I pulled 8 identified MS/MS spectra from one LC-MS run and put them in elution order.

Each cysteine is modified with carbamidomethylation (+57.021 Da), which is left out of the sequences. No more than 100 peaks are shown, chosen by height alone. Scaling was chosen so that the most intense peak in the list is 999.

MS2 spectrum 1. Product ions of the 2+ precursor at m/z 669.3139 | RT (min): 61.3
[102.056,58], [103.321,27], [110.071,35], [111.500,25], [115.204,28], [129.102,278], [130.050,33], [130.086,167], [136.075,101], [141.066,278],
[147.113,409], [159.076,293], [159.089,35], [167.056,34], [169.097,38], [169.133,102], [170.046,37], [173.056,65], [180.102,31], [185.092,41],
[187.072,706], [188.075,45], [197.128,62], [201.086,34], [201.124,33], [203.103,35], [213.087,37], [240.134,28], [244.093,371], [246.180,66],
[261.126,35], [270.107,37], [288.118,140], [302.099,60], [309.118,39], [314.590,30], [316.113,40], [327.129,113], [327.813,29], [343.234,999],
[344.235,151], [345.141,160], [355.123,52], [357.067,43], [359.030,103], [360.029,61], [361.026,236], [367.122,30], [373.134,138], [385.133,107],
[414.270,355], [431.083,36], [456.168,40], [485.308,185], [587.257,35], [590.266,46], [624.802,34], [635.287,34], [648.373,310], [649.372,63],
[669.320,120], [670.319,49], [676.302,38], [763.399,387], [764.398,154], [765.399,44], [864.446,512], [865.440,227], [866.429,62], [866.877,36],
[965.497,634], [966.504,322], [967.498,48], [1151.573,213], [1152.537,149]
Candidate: (+42.01)-TDGGTTDYAAPVK
Probability correct: 99%
Alternatives: n/a
Precursor mass error: -1.1 ppm
Labelled peaks: 129.102 y1-H2O; 130.086 y1-NH3; 136.075 imm Y; 141.066 int. GT-H2O; 147.113 y1; 159.076 int. GT; 169.097 int. AP; 169.133 int. PV-CO; 173.056 int. DG; 185.092 int. TT-H2O; 197.128 int. PV; 203.103 int. TT; 240.134 int. AAP; 246.180 y2; 288.118 a3; 316.113 b3; 343.234 y3; 344.235 y3 isotope; 345.141 a4; 355.123 b4-H2O; 373.134 b4; 414.270 y4; 456.168 b5-H2O; 485.308 y5; 648.373 y6; 649.372 y6 isotope; 669.320 prec++; 763.399 y7; 764.398 y7 isotope; 765.399 y7 2nd isotope; 864.446 y8; 965.497 y9; 966.504 y9 isotope

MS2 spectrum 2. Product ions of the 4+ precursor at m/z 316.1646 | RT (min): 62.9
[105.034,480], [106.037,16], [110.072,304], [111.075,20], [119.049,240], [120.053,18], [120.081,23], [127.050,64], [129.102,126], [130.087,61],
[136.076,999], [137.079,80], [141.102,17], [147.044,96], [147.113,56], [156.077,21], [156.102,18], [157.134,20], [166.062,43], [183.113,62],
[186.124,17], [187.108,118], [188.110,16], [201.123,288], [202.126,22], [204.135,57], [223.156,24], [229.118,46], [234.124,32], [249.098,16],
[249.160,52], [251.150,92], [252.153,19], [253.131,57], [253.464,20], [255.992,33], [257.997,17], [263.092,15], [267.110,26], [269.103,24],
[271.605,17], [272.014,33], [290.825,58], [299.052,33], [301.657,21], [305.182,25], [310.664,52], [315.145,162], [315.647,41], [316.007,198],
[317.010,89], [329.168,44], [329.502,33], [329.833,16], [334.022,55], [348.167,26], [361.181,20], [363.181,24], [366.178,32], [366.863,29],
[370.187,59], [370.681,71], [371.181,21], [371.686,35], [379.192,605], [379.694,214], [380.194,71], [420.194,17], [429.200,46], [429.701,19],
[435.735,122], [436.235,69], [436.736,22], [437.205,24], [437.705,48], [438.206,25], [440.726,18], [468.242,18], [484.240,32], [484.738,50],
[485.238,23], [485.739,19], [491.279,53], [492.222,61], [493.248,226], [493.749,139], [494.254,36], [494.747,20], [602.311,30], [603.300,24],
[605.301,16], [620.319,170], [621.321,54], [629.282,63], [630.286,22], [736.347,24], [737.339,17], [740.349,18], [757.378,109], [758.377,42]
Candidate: YLDIHERMGK
Probability correct: 99%
Alternatives: n/a
Precursor mass error: +0.6 ppm
Labelled peaks: 110.072 imm H; 111.075 imm H isotope; 129.102 y1-H2O; 130.087 y1-NH3; 136.076 imm Y; 137.079 imm Y isotope; 147.113 y1; 186.124 y2-H2O; 187.108 y2-NH3; 188.110 y2-NH3 isotope; 201.123 int. LD-CO; 202.126 int. LD-CO isotope; 204.135 y2; 223.156 int. IH-CO; 229.118 int. LD; 249.098 int. HE-H2O; 249.160 a2; 251.150 int. IH; 252.153 int. IH isotope; 253.131 y6+++; 253.464 y6+++ isotope; 267.110 int. HE; 290.825 y7+++; 301.657 y5-H2O++; 310.664 y5++; 329.168 y8+++; 329.502 y8+++ isotope; 329.833 y8+++ 2nd isotope; 366.178 int. DIH; 366.863 y9+++; 370.187 y6-H2O++; 370.681 y6-NH3++; 371.181 y6-NH3++ isotope; 379.192 y6++; 379.694 y6++ isotope; 380.194 int. IHE; 435.735 y7++; 436.235 y7++ isotope; 436.736 y7++ 2nd isotope; 484.240 y8-H2O++; 484.738 y8-NH3++; 485.238 y8-NH3++ isotope; 485.739 y8-NH3++ 2nd isotope; 491.279 y4; 493.248 y8++; 493.749 y8++ isotope; 494.254 y8++ 2nd isotope; 602.311 y5-H2O; 620.319 y5; 621.321 y5 isotope; 740.349 y6-NH3; 757.378 y6; 758.377 y6 isotope
Looks chimeric with: GDVLHMHYTGK (4+), giving 305.182 y3; 468.242 y4; 605.301 y5; 736.347 y6

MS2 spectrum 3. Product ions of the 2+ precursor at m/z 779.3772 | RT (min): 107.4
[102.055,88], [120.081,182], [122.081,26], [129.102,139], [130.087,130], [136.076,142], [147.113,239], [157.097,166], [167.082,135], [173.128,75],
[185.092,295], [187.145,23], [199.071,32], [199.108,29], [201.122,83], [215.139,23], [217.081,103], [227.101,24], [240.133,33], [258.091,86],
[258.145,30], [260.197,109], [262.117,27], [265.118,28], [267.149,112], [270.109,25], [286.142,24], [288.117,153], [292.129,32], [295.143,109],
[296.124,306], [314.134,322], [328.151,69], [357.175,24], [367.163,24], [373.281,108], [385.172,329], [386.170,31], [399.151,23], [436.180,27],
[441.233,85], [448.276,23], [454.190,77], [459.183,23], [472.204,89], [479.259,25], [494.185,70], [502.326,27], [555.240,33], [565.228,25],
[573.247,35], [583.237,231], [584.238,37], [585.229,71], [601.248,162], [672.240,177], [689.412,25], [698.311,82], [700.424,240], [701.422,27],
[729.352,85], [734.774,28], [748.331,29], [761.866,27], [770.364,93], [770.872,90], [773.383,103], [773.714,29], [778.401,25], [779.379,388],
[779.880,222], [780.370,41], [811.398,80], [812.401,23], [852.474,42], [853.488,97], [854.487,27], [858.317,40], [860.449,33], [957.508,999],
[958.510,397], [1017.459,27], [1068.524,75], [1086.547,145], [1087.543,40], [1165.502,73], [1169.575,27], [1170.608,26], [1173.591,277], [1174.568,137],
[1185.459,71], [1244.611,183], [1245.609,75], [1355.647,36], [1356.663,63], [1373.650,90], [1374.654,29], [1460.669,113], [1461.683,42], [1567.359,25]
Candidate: PSEASEPCPTELLK
Probability correct: 99%
Alternatives: n/a
Precursor mass error: +0.4 ppm
Labelled peaks: 102.055 imm E; 129.102 y1-H2O; 130.087 y1-NH3; 147.113 y1; 157.097 a2; 167.082 b2-H2O; 185.092 b2; 199.071 int. SE-H2O; 199.108 int. PT; 217.081 int. SE; 227.101 int. EP; 258.091 int. PC; 260.197 y2; 270.109 int. SEA-H2O; 286.142 a3; 288.117 int. SEA; 296.124 b3-H2O; 314.134 b3; 328.151 int. PTE; 357.175 a4; 367.163 b4-H2O; 373.281 y3; 385.172 b4; 441.233 int. PTEL; 454.190 b5-H2O; 472.204 b5; 479.259 y8++; 502.326 y4; 573.247 a6; 583.237 b6-H2O; 584.238 b6-H2O isotope; 601.248 b6; 698.311 b7; 700.424 y6; 701.422 y6 isotope; 770.364 prec-H2O++; 770.872 prec-H2O++ isotope; 779.379 prec++; 779.880 prec++ isotope; 858.317 b8; 860.449 y7; 957.508 y8; 958.510 y8 isotope; 1068.524 y9-H2O; 1086.547 y9; 1087.543 y9 isotope; 1173.591 y10; 1185.459 b11; 1244.611 y11; 1245.609 y11 isotope; 1355.647 y12-H2O; 1373.650 y12; 1374.654 y12 isotope; 1460.669 y13; 1461.683 y13 isotope

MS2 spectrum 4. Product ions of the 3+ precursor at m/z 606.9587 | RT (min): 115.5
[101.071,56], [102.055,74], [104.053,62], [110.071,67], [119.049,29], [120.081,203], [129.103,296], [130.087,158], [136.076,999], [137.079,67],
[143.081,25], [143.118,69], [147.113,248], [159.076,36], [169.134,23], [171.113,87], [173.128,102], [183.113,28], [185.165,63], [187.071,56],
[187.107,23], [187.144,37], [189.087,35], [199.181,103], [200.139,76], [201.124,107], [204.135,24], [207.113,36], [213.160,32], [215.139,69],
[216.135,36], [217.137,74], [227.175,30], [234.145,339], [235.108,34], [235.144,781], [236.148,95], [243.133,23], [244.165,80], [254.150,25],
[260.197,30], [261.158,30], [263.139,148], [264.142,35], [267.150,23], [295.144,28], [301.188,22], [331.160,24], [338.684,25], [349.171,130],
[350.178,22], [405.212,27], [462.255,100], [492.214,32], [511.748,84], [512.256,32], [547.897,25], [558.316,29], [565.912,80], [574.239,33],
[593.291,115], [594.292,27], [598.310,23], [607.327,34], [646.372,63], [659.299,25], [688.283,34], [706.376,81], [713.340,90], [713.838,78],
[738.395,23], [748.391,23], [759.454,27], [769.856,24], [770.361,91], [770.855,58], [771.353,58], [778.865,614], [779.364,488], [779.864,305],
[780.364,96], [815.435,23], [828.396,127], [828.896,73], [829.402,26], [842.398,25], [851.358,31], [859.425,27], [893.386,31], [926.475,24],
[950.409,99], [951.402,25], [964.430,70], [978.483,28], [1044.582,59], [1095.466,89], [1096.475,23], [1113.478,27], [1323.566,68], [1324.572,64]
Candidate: YVMGRNDGGYLMIDSK
Probability correct: 99%
Alternatives: n/a
Precursor mass error: +5.6 ppm
Labelled peaks: 104.053 imm M; 129.103 y1-H2O; 130.087 y1-NH3; 136.076 imm Y; 137.079 imm Y isotope; 147.113 y1; 216.135 y2-H2O; 234.145 y2; 235.144 a2; 236.148 a2 isotope; 263.139 b2; 264.142 b2 isotope; 295.144 b5-H2O++; 331.160 y3-H2O; 349.171 y3; 350.178 y3 isotope; 462.255 y4; 593.291 y5; 594.292 y5 isotope; 706.376 y6; 713.340 y13++; 713.838 y13++ isotope; 769.856 y14-H2O++; 770.361 y14-NH3++; 778.865 y14++; 779.364 y14++ isotope; 779.864 y14++ 2nd isotope; 780.364 y14++ 3rd isotope; 828.396 y15++; 828.896 y15++ isotope; 829.402 y15++ 2nd isotope; 893.386 b8; 926.475 y8; 950.409 b9; 1095.466 b10-H2O; 1096.475 b10-H2O isotope; 1113.478 b10

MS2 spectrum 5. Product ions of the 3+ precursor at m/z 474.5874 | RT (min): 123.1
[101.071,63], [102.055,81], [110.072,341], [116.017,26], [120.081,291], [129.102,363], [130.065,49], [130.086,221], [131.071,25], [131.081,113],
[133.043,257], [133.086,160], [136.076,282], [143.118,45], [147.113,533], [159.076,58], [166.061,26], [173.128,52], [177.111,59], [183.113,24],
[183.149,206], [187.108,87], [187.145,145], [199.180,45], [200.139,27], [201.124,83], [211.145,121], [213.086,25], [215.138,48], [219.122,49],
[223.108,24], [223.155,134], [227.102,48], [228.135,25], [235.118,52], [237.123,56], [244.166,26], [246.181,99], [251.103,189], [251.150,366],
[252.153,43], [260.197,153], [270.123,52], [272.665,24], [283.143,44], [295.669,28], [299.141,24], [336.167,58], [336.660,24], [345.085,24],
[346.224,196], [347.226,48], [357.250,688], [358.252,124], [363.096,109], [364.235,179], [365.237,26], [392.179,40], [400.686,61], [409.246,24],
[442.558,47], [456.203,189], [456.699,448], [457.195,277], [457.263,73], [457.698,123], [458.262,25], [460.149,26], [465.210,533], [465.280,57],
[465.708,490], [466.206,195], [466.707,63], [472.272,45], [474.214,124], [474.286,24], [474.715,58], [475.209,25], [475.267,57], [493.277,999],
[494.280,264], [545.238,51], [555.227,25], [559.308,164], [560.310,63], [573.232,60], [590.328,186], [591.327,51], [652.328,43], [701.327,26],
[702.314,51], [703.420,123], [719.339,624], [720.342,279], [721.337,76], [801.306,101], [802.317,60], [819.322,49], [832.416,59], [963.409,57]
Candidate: HLLEPLCSDPLK
Probability correct: 99%
Alternatives: n/a
Precursor mass error: +1.4 ppm
Labelled peaks: 102.055 imm E; 110.072 imm H; 129.102 y1-H2O; 130.086 y1-NH3; 133.043 imm C(cam); 147.113 y1; 183.149 int. PL-CO; 211.145 int. PL; 213.086 int. DP; 223.155 a2; 227.102 int. EP; 251.150 b2; 252.153 b2 isotope; 260.197 y2; 295.669 b5++; 345.085 int. CSD-H2O; 346.224 b3-H2O; 347.226 b3-H2O isotope; 357.250 y3; 358.252 y3 isotope; 363.096 int. CSD; 364.235 b3; 365.237 b3 isotope; 460.149 int. CSDP; 465.280 a4; 472.272 y4; 493.277 b4; 494.280 b4 isotope; 559.308 y5; 560.310 y5 isotope; 573.232 int. PLCSD; 590.328 b5; 591.327 b5 isotope; 701.327 y6-H2O; 702.314 y6-NH3; 703.420 b6; 719.339 y6; 720.342 y6 isotope; 832.416 y7

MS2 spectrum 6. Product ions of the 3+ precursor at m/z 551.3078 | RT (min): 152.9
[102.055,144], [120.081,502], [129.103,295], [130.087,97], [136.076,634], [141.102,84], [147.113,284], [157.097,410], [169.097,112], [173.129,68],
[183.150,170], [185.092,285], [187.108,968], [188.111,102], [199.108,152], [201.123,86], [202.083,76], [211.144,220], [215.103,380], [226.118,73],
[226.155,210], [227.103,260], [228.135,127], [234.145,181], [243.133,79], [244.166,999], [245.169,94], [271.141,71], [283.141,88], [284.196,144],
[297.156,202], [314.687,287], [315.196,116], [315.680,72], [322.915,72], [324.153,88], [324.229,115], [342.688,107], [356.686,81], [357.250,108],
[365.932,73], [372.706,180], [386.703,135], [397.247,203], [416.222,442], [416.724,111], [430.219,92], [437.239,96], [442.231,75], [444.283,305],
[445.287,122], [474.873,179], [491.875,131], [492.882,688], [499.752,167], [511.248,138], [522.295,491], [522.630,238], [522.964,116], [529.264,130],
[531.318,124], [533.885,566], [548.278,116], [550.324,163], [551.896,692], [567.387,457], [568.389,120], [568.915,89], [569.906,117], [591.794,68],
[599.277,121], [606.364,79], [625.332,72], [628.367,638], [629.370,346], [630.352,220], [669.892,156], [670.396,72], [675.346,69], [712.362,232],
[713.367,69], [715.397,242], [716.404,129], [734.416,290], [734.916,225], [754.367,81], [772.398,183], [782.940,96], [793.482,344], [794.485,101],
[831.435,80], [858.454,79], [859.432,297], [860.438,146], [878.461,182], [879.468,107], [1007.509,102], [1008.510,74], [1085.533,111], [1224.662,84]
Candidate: SPEERLFPEPLLPK
Probability correct: 99%
Alternatives: n/a
Precursor mass error: +2.1 ppm
Labelled peaks: 102.055 imm E; 120.081 imm F; 129.103 y1-H2O; 130.087 y1-NH3; 147.113 y1; 157.097 a2; 185.092 b2; 226.155 y2-H2O; 244.166 y2; 245.169 y2 isotope; 284.196 y5++; 324.153 int. PEP; 324.229 int. PLL; 356.686 b6++; 357.250 y3; 397.247 y7++; 430.219 b7++; 437.239 int. PEPL; 522.295 y13+++; 522.630 y13+++ isotope; 522.964 y13+++ 2nd isotope; 550.324 int. PEPLL; 567.387 y5; 568.389 y5 isotope; 591.794 b10++; 599.277 b5; 625.332 int. PEERL; 669.892 y11++; 670.396 y11++ isotope; 712.362 b6; 713.367 b6 isotope; 734.416 y12++; 734.916 y12++ isotope; 772.398 int. PEERLF; 782.940 y13++; 793.482 y7; 794.485 y7 isotope; 831.435 a7; 859.432 b7; 860.438 b7 isotope; 1085.533 b9
Looks chimeric with: DVLNSLEYSPSPISK (3+), giving 215.103 b2; 234.145 y2; 442.231 b4; 444.283 y4; 529.264 b5; 628.367 y6; 715.397 y7; 878.461 y8; 1007.509 y9

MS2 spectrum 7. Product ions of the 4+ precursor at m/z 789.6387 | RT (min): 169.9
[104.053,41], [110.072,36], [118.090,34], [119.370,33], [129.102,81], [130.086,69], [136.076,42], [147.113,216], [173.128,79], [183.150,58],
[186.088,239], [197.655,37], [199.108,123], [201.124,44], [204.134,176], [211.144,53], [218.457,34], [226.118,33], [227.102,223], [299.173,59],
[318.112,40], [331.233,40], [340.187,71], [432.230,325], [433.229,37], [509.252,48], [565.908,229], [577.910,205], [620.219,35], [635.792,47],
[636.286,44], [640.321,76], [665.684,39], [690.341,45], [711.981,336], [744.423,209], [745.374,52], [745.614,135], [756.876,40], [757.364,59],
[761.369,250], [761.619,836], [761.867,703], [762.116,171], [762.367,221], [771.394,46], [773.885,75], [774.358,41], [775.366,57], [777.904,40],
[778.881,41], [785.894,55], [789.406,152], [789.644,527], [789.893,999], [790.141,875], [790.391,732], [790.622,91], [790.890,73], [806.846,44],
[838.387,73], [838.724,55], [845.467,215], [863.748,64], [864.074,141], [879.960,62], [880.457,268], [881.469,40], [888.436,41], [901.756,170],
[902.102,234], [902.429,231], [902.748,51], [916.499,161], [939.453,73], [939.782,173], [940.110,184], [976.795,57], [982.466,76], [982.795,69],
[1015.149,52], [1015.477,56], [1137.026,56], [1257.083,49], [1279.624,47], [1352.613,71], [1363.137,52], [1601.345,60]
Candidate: IPEINSSDM(+15.99)SAHVTSPSGRVTEAEIVPMGK
Probability correct: 90%
Alternatives: n/a
Precursor mass error: -0.6 ppm
Labelled peaks: 104.053 imm M; 110.072 imm H; 129.102 y1-H2O; 130.086 y1-NH3; 147.113 y1; 183.150 a2; 204.134 y2; 211.144 b2; 340.187 b3; 432.230 y4; 433.229 y4 isotope; 665.684 y19+++; 761.369 y29++++; 761.619 y29++++ isotope; 761.867 y29++++ 2nd isotope; 762.116 y29++++ 3rd isotope; 789.644 prec++++; 789.893 prec++++ isotope; 790.141 prec++++ 2nd isotope; 790.391 prec++++ 3rd isotope; 838.387 b8-H2O; 863.748 y25+++; 864.074 y25+++ isotope; 879.960 y17++; 901.756 y26+++; 939.453 y27+++; 939.782 y27+++ isotope; 940.110 y27+++ 2nd isotope; 982.466 y28+++; 982.795 y28+++ isotope

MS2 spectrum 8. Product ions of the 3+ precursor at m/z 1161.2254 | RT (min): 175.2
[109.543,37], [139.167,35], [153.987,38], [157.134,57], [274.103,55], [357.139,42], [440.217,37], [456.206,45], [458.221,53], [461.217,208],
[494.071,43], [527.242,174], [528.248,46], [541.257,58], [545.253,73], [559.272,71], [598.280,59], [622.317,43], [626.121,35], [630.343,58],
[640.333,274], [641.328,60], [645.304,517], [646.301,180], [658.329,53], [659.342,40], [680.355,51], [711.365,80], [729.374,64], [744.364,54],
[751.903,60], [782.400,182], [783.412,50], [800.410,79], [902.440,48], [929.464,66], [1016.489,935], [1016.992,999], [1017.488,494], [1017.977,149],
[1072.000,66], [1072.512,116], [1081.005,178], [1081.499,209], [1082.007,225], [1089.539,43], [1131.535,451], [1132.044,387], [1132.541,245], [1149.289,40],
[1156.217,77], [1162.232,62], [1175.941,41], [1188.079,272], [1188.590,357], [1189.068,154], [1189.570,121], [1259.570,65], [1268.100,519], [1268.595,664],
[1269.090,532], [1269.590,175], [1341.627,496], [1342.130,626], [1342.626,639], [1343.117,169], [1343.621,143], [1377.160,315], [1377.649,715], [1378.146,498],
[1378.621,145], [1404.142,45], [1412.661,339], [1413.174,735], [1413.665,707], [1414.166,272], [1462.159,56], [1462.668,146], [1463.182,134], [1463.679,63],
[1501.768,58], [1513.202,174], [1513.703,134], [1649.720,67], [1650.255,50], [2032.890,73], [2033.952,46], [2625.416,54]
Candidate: LASGETVAAFCLTEPSSGSDAASIRTSAVPSPCGK
Probability correct: 90%
Alternatives: n/a
Precursor mass error: +1.2 ppm
Labelled peaks: 157.134 a2; 274.103 int. SGE; 440.217 b5-H2O; 458.221 b5; 461.217 y4; 541.257 b6-H2O; 559.272 b6; 630.343 a7; 640.333 b7-H2O; 645.304 y6; 646.301 y6 isotope; 658.329 b7; 680.355 y13++; 711.365 b8-H2O; 729.374 b8; 744.364 y7; 782.400 b9-H2O; 800.410 b9; 902.440 y9; 929.464 b10-H2O; 1016.489 y21++; 1016.992 y21++ isotope; 1017.488 y21++ 2nd isotope; 1072.000 y22-H2O++; 1072.512 y22-NH3++; 1081.005 y22++; 1081.499 y22++ isotope; 1082.007 y22++ 2nd isotope; 1131.535 y23++; 1132.044 y23++ isotope; 1132.541 y23++ 2nd isotope; 1188.079 y24++; 1188.590 y24++ isotope; 1259.570 y25-NH3++; 1268.100 y25++; 1268.595 y25++ isotope; 1269.090 y25++ 2nd isotope; 1269.590 y25++ 3rd isotope; 1341.627 y26++; 1342.130 y26++ isotope; 1342.626 y26++ 2nd isotope; 1343.117 y26++ 3rd isotope; 1377.160 y27++; 1404.142 y28-NH3++; 1412.661 y28++; 1413.174 y28++ isotope; 1413.665 y28++ 2nd isotope; 1414.166 y28++ 3rd isotope; 1501.768 y15

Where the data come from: This sample is of Homo sapiens origin. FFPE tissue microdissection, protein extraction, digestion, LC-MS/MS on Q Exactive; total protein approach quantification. Experimental condition: material: colorectal tissue, microdissected cells (FFPE); clinical group: adenoma. Enzyme used for proteolysis: trypsin. Peptides were fragmented with HCD.